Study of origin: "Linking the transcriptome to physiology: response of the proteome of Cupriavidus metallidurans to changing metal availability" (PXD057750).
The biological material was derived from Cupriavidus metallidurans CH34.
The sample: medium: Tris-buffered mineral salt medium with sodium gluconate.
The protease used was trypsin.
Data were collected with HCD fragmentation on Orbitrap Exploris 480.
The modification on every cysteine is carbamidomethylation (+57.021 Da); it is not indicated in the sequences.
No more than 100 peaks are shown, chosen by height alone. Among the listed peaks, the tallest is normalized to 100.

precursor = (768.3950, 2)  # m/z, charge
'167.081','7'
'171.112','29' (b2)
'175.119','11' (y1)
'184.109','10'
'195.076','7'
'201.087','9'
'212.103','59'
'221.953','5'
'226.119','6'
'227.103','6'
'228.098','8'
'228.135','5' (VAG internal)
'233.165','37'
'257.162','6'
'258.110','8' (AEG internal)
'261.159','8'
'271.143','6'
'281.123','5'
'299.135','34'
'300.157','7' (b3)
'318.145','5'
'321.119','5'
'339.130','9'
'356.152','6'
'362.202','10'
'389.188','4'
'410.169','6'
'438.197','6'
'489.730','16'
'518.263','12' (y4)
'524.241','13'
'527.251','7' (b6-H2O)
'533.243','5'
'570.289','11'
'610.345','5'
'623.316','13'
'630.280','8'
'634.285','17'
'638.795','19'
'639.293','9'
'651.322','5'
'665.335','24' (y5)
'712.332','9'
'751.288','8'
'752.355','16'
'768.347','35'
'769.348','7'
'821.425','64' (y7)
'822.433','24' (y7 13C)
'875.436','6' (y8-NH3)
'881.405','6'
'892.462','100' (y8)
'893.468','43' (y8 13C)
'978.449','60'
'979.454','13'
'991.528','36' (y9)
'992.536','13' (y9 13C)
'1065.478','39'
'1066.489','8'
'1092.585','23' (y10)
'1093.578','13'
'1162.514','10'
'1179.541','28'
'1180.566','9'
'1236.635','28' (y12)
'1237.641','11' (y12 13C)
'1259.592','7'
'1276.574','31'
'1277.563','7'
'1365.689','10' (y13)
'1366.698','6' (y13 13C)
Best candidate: VAEGSTVAGVFTQNR [0.99]
Modifications: none | Molecular formula: C65H106N20O23 | Calculated mass: 1534.7740 Da | Matched intensity: 40% | Bonds covered: 9 of 14 | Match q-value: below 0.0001 | Measured neutral mass: 1534.775 Da
Likely interfering peptide: IFPNSPEENFSQK (2+), giving b2 (261.159) | y3 (362.202) | y5 (623.316) | y6 (752.355) | y7 (881.405) | y8 (978.449) | y9 (1065.478) | y11 (1276.574)